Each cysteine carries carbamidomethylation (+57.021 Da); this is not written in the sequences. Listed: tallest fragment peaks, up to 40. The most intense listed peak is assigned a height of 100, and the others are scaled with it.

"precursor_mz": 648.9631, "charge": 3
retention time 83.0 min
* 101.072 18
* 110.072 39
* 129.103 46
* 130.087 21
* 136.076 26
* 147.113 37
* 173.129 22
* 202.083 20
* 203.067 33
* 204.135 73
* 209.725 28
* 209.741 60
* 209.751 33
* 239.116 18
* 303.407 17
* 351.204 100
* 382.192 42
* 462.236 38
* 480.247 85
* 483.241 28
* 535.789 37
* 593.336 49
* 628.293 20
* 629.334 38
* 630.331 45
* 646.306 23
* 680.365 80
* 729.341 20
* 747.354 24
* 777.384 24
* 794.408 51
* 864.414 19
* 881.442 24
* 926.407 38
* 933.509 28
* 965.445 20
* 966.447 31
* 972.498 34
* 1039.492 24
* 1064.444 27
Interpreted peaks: 351.204 y3, 480.247 y4, 680.365 y6, 204.135 y2, 794.408 y7, 593.336 y5, 129.103 y1-H2O, 382.192 b3, 110.072 imm(H), 462.236 y4-H2O, 147.113 y1, 203.067 int. SD, 483.241 b4, 1064.444 b9, 136.076 imm(Y), 881.442 y8, 747.354 b6, 777.384 y7-NH3, 646.306 b5, 130.087 y1-NH3, 628.293 b5-H2O, 202.083 int. SN, 729.341 b6-H2O, 864.414 y8-NH3, 239.116 int. HT
Candidate: LMHTYTSDDSNSIEFGK
ID confidence: 99%
Lower-ranked matches: none
Modified residues: none; Calculated monoisotopic mass: 1943.8571 Da; Precursor error: +5.3 ppm; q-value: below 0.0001; Protein's organism: Drosophila melanogaster; Residues the ladder does not order: L1-H3, S7-D9

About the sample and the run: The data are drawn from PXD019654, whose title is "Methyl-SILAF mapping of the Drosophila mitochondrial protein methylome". Biological source: Drosophila melanogaster. The digesting enzyme was trypsin. MS/MS fragmentation: HCD.